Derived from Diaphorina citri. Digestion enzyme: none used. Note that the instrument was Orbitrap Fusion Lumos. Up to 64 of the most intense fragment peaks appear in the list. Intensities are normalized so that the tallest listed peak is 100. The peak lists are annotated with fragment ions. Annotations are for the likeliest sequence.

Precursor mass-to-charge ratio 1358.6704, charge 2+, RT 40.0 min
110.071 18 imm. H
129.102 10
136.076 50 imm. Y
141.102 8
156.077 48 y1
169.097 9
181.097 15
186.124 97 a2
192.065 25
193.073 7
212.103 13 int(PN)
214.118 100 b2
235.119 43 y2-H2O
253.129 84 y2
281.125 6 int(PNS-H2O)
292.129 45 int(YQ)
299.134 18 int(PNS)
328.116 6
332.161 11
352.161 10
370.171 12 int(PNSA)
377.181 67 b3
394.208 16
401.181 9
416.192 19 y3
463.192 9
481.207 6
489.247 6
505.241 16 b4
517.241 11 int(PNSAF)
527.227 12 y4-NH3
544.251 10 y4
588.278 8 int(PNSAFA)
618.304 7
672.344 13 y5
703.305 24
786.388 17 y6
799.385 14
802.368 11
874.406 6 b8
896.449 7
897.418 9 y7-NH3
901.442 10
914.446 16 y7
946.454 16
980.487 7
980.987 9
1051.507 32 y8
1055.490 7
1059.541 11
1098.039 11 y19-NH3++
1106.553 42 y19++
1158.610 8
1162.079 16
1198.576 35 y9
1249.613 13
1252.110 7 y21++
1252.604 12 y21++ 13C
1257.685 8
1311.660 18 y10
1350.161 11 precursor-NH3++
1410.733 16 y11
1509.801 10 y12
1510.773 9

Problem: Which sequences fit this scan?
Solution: NVYQPNSAFADVVIFHQNKQYPH
Confidence in the match: confident

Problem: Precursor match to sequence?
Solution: Referenced to the computed m/z of 1358.6670, the error is +2.5 ppm.